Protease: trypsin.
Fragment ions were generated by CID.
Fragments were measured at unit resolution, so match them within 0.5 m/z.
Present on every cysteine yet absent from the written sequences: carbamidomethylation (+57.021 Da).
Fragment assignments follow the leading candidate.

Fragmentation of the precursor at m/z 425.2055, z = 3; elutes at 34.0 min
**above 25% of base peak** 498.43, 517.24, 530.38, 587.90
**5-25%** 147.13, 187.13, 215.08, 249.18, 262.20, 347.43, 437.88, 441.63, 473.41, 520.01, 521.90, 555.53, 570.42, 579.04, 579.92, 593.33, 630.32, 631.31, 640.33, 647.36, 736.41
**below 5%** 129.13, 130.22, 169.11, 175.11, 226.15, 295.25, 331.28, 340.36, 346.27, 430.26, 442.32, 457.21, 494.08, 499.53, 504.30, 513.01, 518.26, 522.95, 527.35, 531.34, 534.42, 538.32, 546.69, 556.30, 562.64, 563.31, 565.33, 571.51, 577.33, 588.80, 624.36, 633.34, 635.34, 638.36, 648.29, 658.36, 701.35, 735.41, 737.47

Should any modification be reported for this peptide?
Reportable modification: yes; oxidation on M6.

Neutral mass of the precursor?
1272.595 Da, calculated as (m/z − 1.00728) × 3.

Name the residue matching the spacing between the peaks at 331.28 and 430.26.
The gap equals 98.98 and corresponds to valine (V), which has a residue mass of 99.07.

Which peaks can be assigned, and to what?
* 147.13 = y1 +K
* 331.28 = y3 +LA
* 430.26 = y4 +V
* 437.88 = y7++ +CM(ox)H
* 473.41 = y8++ +A
* 530.38 = y9++ +N
* 587.90 = y10++ +D
* 215.08 = b2 +VD
* 579.04 = y10-H2O++
* 520.01 = b9-H2O++
* 555.53 = b10-H2O++
* 187.13 = a2

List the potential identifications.
VDNACM(ox)HVLAK - 99%

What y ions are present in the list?
y1, y3, y4, y7, y8, y9 and y10.

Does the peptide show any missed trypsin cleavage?
No site was missed.

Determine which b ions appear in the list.
b2.